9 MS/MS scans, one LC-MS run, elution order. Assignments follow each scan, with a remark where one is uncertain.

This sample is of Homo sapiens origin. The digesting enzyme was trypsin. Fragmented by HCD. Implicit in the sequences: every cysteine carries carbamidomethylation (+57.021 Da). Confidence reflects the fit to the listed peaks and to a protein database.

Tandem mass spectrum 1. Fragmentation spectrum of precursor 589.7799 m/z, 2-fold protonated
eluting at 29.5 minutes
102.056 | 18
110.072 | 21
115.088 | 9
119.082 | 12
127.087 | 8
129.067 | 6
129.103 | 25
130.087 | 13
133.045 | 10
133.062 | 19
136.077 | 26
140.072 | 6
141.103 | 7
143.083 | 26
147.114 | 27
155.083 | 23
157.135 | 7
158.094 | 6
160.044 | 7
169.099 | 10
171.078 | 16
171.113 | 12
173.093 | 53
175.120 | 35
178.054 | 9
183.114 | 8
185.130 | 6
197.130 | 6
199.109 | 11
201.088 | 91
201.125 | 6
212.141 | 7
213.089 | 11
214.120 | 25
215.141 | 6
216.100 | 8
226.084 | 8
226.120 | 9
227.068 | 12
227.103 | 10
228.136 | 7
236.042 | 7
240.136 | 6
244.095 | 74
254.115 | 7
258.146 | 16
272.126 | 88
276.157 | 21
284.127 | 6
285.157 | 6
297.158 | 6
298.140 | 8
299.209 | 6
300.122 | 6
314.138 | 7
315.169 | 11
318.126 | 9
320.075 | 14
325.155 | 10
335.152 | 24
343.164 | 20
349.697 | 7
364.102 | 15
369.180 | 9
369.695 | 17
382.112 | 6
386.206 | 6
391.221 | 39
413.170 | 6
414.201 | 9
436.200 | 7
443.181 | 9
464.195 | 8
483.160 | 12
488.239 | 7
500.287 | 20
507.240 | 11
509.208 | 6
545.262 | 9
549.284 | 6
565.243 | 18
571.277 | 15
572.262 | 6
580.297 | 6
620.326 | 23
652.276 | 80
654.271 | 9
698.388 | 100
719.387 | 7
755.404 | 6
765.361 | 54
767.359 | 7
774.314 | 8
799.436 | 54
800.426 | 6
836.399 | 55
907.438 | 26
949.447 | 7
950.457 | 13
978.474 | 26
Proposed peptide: AEAAALSTQ[+0.9840]CR, 0.99
Calculated mass: 1177.5397 Da | Precursor mass error: +4.7 ppm | Protein match: Epithelial splicing regulatory protein 2 (ESRP2, Q9H6T0) | Measured neutral mass: 1177.545 Da | Order taken from the database: A1-E2
Marked peaks:
  201.09 b2
  272.13 b3
  652.28 y5
  836.40 y7
  765.36 y6
  173.09 a2
  175.12 y1
  978.47 y9
  907.44 y8
  214.12 internal AAA
  335.15 y2
  343.16 b4
  565.24 y4
  102.06 imm. E
  315.17 a4
  325.16 b4-H2O
  133.05 imm. C(cam)
  545.26 y10-H2O^2+
  414.20 b5
  318.13 y2-NH3
  464.20 y3
  254.12 b3-H2O
  386.21 a5
  158.09 y1-NH3

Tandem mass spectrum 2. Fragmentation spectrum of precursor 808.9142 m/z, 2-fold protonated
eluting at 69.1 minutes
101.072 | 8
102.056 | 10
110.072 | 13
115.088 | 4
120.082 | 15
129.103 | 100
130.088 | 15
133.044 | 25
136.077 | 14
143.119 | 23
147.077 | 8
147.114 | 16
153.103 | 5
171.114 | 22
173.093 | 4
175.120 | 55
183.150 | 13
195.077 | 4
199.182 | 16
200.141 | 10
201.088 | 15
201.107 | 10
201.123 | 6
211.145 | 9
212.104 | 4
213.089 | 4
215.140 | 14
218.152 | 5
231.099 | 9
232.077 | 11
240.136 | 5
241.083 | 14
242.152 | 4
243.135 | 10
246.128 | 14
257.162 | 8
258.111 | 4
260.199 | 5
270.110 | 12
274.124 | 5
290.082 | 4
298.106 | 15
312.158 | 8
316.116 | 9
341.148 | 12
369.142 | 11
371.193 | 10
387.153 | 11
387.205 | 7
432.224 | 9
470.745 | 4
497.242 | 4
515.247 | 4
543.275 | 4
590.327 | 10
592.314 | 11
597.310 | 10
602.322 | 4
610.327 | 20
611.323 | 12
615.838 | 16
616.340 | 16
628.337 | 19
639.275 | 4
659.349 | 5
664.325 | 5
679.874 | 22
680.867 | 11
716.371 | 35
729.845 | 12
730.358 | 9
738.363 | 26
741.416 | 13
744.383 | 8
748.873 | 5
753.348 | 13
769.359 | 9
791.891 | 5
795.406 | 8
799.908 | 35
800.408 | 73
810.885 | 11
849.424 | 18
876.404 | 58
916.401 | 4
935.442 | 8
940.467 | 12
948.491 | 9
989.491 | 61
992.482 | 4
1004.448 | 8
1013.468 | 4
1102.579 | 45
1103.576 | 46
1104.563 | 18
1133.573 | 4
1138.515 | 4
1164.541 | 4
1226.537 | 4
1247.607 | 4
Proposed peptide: Q[+0.9840]EGAKLLCGGGIAADR, 0.99
Calculated mass: 1615.7988 Da | Precursor mass error: +9.3 ppm | Protein match: Aldehyde dehydrogenase, mitochondrial (ALDH2, P05091) | Measured neutral mass: 1615.814 Da | Order taken from the database: G11-I12, A13-D15
Marked peaks:
  800.41 prec-NH3^2+
  989.49 y10
  876.40 y9
  175.12 y1
  1103.58 y11 isotope
  1102.58 y11
  716.37 y8
  799.91 prec-H2O^2+
  133.04 imm. C(cam)
  143.12 internal GI-CO
  171.11 internal GI
  679.87 y14^2+
  610.33 b6-H2O
  628.34 b6
  616.34 y12^2+ isotope
  615.84 y12^2+
  298.11 b3-H2O
  246.13 internal LC-CO
  241.08 b2-H2O
  741.42 b7
  940.47 b9-H2O
  369.14 b4-H2O
  387.15 b4
  200.14 internal AK
  102.06 a1
  371.19 internal IAAD
  231.10 a2
  316.12 b3
  432.22 y4
  744.38 y15^2+
  257.16 internal GAK
  387.21 internal LLC
  274.12 internal LC
  659.35 y7
  497.24 b5-H2O
  515.25 b5
  242.15 internal GIA
  543.28 y11-NH3^2+
  258.11 internal EGA
  602.32 y6

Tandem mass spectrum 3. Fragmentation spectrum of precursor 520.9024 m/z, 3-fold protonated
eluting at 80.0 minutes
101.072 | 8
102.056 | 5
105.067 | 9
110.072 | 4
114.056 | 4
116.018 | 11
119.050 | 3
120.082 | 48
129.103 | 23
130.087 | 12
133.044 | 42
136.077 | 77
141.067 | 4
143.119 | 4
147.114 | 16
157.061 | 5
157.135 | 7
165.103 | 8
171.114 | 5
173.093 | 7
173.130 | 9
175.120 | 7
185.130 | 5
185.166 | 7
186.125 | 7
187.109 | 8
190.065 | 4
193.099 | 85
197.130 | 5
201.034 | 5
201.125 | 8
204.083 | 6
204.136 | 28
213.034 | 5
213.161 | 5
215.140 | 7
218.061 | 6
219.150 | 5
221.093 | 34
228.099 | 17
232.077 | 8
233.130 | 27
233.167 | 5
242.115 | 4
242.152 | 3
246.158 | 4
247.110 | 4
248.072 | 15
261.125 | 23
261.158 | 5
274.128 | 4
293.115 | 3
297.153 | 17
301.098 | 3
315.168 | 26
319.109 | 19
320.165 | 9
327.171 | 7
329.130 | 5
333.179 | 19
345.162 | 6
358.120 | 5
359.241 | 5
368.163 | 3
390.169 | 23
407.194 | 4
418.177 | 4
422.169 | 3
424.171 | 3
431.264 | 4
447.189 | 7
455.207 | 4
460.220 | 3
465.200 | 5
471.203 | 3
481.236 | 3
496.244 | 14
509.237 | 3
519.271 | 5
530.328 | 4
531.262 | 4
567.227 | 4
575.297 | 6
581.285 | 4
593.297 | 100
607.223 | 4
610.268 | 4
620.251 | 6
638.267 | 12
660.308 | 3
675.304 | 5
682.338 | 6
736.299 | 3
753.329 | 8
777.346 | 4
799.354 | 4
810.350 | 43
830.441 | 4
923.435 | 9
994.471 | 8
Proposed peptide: GYVSCALGCPYEGK, 0.99
Calculated mass: 1559.6749 Da | Precursor mass error: +6.7 ppm | Protein match: Hydroxymethylglutaryl-CoA lyase, mitochondrial (HMGCL, P35914) | Measured neutral mass: 1559.685 Da | Order taken from the database: G1-Y2
Marked peaks:
  593.30 y5
  193.10 a2
  136.08 imm. Y
  810.35 y7
  133.04 imm. C(cam)
  221.09 b2
  204.14 y2
  233.13 internal PY-CO
  315.17 y3-H2O
  390.17 internal PYE
  129.10 y1-H2O
  261.13 internal PY
  319.11 internal SCA
  333.18 y3
  297.15 y5^2+
  147.11 y1
  248.07 internal SC
  496.24 y4
  130.09 y1-NH3
  638.27 b6
  320.17 b3
  923.44 y8
  187.11 y2-NH3
  232.08 internal CA
  753.33 y6
  994.47 y9
  157.14 internal AL-CO
  447.19 internal PYEG
  186.13 y2-H2O
  218.06 internal GC
  204.08 internal CA-CO
  345.16 internal CAL
  620.25 b6-H2O
  171.11 internal LG
  185.13 internal AL
  102.06 imm. E
  407.19 b4
  143.12 internal LG-CO
  610.27 a6
  567.23 b5
  418.18 internal VSCA
  190.07 internal GC-CO
  736.30 y6-NH3
  242.15 internal ALG
  301.10 internal SCA-H2O
  293.12 internal YE
  368.16 y6-H2O^2+

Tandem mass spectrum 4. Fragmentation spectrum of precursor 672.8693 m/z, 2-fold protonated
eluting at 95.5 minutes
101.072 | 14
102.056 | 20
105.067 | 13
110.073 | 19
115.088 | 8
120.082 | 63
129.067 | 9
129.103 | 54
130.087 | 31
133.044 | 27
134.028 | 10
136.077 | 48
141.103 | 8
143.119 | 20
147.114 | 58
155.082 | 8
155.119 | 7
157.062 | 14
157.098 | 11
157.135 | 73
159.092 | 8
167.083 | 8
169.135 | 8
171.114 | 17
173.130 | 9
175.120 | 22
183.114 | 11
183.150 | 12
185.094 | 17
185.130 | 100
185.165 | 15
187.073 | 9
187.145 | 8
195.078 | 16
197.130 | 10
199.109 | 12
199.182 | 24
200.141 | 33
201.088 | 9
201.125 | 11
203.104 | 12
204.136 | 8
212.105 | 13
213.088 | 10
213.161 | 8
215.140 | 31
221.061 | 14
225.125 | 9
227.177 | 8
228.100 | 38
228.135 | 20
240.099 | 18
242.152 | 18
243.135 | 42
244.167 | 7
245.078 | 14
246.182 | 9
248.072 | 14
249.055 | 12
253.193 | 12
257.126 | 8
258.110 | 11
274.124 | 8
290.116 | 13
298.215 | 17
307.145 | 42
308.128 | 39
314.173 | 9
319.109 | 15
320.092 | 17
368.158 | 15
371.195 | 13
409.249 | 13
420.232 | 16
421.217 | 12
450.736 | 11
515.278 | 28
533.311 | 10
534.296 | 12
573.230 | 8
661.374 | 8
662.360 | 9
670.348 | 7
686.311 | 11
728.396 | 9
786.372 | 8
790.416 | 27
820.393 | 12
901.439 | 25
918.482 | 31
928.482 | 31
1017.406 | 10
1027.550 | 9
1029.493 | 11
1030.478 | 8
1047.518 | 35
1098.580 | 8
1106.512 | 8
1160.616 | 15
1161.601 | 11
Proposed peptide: LALEQQ[+0.9840]QLICK, 0.60; alternatively LALEQQQ[+0.9840]LICK, 0.40
Protein match: Calcium homeostasis endoplasmic reticulum protein (CHERP, Q8IWX8) | Measured neutral mass: 1343.724 Da
Marked peaks for the first candidate:
  185.13 b2
  157.14 a2
  147.11 y1
  129.10 y1-H2O
  307.15 y2
  1047.52 y8
  918.48 y7
  130.09 y1-NH3
  790.42 y6
  133.04 imm. C(cam)
  901.44 y7-NH3
  102.06 imm. E
  298.22 b3
  420.23 y3
  1160.62 y9
  101.07 imm. Q
  409.25 b4-H2O
  290.12 y2-NH3
  371.20 internal LEQ
  533.31 y4
  314.17 internal ALE
  1030.48 y8-NH3
  661.37 y5

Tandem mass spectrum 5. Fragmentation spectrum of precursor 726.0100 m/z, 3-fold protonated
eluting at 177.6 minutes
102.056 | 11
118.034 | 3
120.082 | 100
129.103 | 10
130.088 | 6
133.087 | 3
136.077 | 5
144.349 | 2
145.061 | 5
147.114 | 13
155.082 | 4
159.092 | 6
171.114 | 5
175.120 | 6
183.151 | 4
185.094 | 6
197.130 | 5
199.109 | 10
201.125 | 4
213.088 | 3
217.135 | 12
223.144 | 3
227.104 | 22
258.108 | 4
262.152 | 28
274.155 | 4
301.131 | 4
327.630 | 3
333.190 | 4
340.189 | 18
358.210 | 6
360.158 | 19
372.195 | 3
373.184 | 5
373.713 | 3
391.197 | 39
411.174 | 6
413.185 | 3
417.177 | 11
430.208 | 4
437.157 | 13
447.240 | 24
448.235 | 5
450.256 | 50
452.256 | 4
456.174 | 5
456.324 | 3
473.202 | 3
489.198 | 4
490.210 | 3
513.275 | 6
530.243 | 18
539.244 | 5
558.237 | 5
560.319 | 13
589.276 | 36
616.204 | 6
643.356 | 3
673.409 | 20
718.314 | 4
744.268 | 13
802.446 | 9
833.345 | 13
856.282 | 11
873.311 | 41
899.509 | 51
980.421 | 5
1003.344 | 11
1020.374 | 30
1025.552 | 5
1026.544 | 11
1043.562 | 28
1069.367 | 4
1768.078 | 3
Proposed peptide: DPQN[+0.9840]CQEFLGSPELINWK, 0.65; alternatively DPQ[+0.9840]NCQEFLGSPELINWK, 0.30
Protein match: Glycine N-acyltransferase (GLYAT, Q6IB77) | Measured neutral mass: 2175.008 Da
Marked peaks for the first candidate:
  120.08 imm. F
  899.51 y7
  450.26 y7^2+
  873.31 b7
  1020.37 b8
  1043.56 y9
  447.24 y3
  227.10 internal PE
  673.41 y5
  340.19 internal PEL
  147.11 y1
  560.32 y4
  744.27 b6
  856.28 b7-NH3
  1003.34 b8-NH3
  102.06 imm. E
  1026.54 y9-NH3
  199.11 internal PE-CO
  129.10 y1-H2O
  802.45 y6
  130.09 y1-NH3
  185.09 a2
  513.28 y9-H2O^2+
  616.20 b5
  159.09 imm. W
  1025.55 y9-H2O
  171.11 internal LG
  456.17 b4
  145.06 internal GS
  430.21 y3-NH3
  333.19 y2
  258.11 internal QE
  301.13 internal NW
  643.36 y11-H2O^2+
  213.09 b2

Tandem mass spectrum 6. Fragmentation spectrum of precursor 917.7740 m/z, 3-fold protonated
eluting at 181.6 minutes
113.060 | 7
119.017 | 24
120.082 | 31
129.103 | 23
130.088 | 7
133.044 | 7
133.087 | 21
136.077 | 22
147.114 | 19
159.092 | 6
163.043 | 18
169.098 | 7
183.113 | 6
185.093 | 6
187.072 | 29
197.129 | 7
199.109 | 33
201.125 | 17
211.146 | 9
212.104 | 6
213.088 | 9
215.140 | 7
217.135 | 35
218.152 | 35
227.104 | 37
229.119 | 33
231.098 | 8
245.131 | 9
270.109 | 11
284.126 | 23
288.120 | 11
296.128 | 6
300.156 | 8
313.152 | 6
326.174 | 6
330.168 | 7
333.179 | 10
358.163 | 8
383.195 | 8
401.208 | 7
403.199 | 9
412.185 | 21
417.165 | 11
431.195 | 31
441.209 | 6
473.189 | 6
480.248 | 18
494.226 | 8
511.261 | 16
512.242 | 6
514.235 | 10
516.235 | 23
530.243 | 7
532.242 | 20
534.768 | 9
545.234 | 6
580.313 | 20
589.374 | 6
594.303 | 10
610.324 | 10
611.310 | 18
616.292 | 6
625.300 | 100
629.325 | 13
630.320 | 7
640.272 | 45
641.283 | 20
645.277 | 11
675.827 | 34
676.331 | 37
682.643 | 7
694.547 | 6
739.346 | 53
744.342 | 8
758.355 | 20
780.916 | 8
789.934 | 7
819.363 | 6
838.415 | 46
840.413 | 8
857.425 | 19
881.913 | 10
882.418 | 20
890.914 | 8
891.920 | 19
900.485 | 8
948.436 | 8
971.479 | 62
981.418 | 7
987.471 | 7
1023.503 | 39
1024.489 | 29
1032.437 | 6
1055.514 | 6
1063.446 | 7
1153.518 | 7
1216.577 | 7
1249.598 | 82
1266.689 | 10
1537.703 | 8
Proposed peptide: IDATQ[+0.9840]VEVNPFGETPEGQVVCFDAK, 0.99
Calculated mass: 2750.2745 Da | Precursor mass error: +9.3 ppm | Protein match: Succinate--CoA ligase [GDP-forming] subunit beta, mitochondrial (SUCLG2, Q96I99) | Measured neutral mass: 2750.300 Da | Order taken from the database: I1-D2, P10-E13, P15-E16, G17-Q18
Marked peaks:
  625.30 y11^2+
  1249.60 y11
  971.48 b9
  739.35 y6
  838.42 y7
  640.27 y5
  1023.50 y9
  676.33 y12^2+ isotope
  227.10 internal PE
  218.15 y2
  217.14 internal PF-CO
  675.83 y12^2+
  229.12 b2
  199.11 internal TP
  120.08 imm. F
  431.20 internal PFGE
  187.07 internal DA
  284.13 internal PEG
  129.10 y1-H2O
  412.19 internal PEGQ
  532.24 internal PFGET
  758.36 b7
  882.42 y16-NH3^2+
  147.11 y1
  857.43 b8
  480.25 y4
  611.31 b6-H2O
  201.13 a2
  629.33 b6
  417.17 internal DATQ[+0.9840]
  288.12 internal DAT
  270.11 internal DAT-H2O
  881.91 y16-H2O^2+
  333.18 y3
  610.32 internal PEGQVV
  245.13 internal PF
  213.09 internal TQ[+0.9840]-H2O
  890.91 y16^2+
  358.16 internal Q[+0.9840]VE
  383.20 b4-H2O
  300.16 b3
  231.10 internal TQ[+0.9840]
  840.41 b8-NH3
  401.21 b4
  330.17 internal TQ[+0.9840]V
  130.09 y1-NH3
  530.24 b5
  133.04 imm. C(cam)
  512.24 y9^2+
  616.29 y11-H2O^2+
  212.10 internal NP

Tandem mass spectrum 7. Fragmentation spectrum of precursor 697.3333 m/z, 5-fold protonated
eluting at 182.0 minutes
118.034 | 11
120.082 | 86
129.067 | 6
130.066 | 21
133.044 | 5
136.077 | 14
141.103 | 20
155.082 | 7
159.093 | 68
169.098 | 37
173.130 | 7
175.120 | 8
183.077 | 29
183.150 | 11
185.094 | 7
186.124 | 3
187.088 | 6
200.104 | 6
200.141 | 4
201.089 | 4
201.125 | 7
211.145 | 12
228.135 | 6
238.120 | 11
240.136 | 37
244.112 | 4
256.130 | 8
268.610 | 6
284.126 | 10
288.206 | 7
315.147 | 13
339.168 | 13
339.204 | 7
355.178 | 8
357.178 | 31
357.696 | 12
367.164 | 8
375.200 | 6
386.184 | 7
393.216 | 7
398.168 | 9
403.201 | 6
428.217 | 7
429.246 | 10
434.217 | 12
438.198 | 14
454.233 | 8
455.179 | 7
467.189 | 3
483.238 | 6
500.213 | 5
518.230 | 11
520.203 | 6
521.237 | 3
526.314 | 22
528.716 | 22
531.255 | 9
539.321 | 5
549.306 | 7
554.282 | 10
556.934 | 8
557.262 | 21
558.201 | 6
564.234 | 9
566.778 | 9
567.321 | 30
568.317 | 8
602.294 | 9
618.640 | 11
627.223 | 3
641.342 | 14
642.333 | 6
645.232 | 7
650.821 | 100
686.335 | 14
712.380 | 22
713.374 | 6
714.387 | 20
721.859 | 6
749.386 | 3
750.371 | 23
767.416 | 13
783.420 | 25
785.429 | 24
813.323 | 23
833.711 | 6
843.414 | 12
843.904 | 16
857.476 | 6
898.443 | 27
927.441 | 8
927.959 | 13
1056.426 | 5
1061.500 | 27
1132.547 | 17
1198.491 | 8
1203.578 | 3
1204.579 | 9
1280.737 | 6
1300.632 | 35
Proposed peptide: [+42.0106]-SAPSATPIFAPGENCSPAWGAAPAAYDAADTHLR, 0.99
Calculated mass: 3481.5997 Da | Precursor mass error: +8.7 ppm | Protein match: Guanidinoacetate N-methyltransferase (GAMT, Q14353) | Measured neutral mass: 3481.630 Da | Order taken from the database: S1-A2, P3-T6, P7-S16, P17-A18, T31-H32
Marked peaks:
  650.82 y12^2+
  120.08 imm. F
  159.09 imm. W
  169.10 internal AP
  240.14 internal AAP
  1300.63 y12
  357.18 internal PSAT
  567.32 internal PSATPI
  183.08 b2-H2O
  1061.50 y9
  898.44 y8
  783.42 y7
  750.37 y15^2+
  526.31 y4
  712.38 y6
  557.26 b6
  141.10 internal AP-CO
  1132.55 y10
  438.20 b5-H2O
  686.34 y13^2+
  641.34 y5
  136.08 imm. Y
  315.15 internal AWG
  434.22 y12^3+
  843.41 y16^2+
  211.15 internal PI
  183.15 internal PI-CO
  238.12 internal APS-H2O
  518.23 internal PAAYD
  618.64 y18^3+
  284.13 internal PGE
  398.17 internal PGEN
  531.26 y9^2+
  566.78 y10^2+
  602.29 y11^2+
  454.23 internal PSATP
  256.13 internal APS
  175.12 y1
  367.16 b4-H2O
  355.18 internal PAW
  288.21 y2
  155.08 internal PG
  645.23 internal PGENCS
  386.18 internal AWGA
  185.09 internal PS
  403.20 internal PAAY
  483.24 internal PAWGA
  558.20 internal PGENC
  721.86 y14^2+
  129.07 internal GA
  200.10 internal GAA
  133.04 imm. C(cam)
  244.11 internal WG
  201.09 b2
  1203.58 y11
  749.39 b8-H2O

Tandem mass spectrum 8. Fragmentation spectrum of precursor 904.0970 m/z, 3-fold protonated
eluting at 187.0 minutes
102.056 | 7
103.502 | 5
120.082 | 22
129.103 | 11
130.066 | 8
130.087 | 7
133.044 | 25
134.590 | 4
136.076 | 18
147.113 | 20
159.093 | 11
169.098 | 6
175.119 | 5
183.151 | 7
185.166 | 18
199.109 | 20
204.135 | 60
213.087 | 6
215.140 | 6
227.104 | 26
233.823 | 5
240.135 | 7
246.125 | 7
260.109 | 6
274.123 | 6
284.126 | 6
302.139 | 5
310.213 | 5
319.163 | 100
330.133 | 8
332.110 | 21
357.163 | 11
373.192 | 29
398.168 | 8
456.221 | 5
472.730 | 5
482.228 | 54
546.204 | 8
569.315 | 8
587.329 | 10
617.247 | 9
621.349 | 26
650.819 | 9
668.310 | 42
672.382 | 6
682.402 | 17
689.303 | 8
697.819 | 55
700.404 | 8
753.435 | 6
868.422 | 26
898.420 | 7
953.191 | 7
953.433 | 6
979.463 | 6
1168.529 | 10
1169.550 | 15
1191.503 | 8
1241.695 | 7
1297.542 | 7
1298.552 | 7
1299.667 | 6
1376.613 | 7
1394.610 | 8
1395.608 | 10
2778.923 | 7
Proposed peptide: LVCLTLATDDVDPEGNESIWYN[+0.9840]GK, 0.90
Calculated mass: 2709.2480 Da | Precursor mass error: +7.8 ppm | Protein match: Dimethylglycine dehydrogenase, mitochondrial (DMGDH, Q9UI17) | Measured neutral mass: 2709.269 Da | Order taken from the database: L1-C3, L4-T5, A7-D12, P13-E14, G15-E17, S18-I19
Marked peaks:
  319.16 y3
  204.14 y2
  697.82 y12^2+
  482.23 y4
  668.31 y5
  373.19 b3
  868.42 y7
  227.10 internal PE
  133.04 imm. C(cam)
  332.11 internal TDD
  199.11 internal PE-CO
  147.11 y1
  136.08 imm. Y
  185.17 a2
  682.40 b6-H2O
  1169.55 y21^2+
  159.09 imm. W
  129.10 y1-H2O
  1168.53 y10
  1395.61 y12 isotope
  587.33 b5
  569.32 b5-H2O
  700.40 b6
  398.17 internal PEGN
  330.13 internal DDV
  1394.61 y12
  689.30 y12-NH3^2+
  1376.61 y12-H2O
  130.09 y1-NH3
  102.06 imm. E
  898.42 prec-NH3^3+
  284.13 internal PEG
  753.44 b7-H2O
  274.12 internal CL
  213.09 internal DP
  979.46 y8-H2O
  260.11 internal VC
  215.14 internal LT
  302.14 y3-NH3

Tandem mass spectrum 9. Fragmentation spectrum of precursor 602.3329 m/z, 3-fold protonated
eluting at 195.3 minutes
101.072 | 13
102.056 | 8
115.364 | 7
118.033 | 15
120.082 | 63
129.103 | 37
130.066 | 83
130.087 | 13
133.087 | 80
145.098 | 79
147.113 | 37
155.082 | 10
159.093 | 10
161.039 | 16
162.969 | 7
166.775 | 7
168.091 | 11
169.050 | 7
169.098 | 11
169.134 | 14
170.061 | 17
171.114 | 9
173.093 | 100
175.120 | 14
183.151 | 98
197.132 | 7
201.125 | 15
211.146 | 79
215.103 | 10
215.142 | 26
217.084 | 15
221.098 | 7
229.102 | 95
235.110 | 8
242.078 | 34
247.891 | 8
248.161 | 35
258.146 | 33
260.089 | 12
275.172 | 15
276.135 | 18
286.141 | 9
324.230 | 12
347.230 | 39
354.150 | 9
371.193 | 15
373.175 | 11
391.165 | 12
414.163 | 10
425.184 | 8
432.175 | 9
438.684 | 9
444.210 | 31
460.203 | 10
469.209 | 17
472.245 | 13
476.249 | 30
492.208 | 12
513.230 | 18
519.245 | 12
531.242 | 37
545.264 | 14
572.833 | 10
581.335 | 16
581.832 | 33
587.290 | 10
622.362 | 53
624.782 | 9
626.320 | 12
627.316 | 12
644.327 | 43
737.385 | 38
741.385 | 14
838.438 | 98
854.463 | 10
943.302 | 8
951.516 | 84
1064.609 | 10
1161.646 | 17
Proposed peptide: TAVDSGIPLLTN[+0.9840]FQVTK, 0.95
Calculated mass: 1803.9618 Da | Precursor mass error: +8.3 ppm | Protein match: Carbamoyl-phosphate synthase [ammonia], mitochondrial (CPS1, P31327) | Measured neutral mass: 1803.977 Da | Order taken from the database: T1-A2, V3-G6, F13-Q14
Marked peaks:
  173.09 b2
  838.44 y7
  183.15 internal IP-CO
  951.52 y8
  145.10 a2
  211.15 internal IP
  120.08 imm. F
  622.36 y5
  644.33 b7
  347.23 y3
  737.39 y6
  129.10 y1-H2O
  147.11 y1
  531.24 b6
  248.16 y2
  242.08 internal DSG-H2O
  258.15 internal SGI
  476.25 internal FQVT
  215.14 internal LT
  276.14 internal FQ
  513.23 b6-H2O
  1161.65 y10
  581.34 y10^2+
  201.13 internal VT
  217.08 internal TN[+0.9840]
  741.39 b8
  101.07 imm. Q
  130.09 y1-NH3
  492.21 internal TN[+0.9840]FQ
  626.32 b7-H2O
  391.17 internal N[+0.9840]FQ
  260.09 internal DSG
  324.23 internal IPL
  373.18 internal AVDS
  1064.61 y9
  854.46 b9
  155.08 b2-H2O
  215.10 internal VD
  286.14 internal AVD
  171.11 internal AV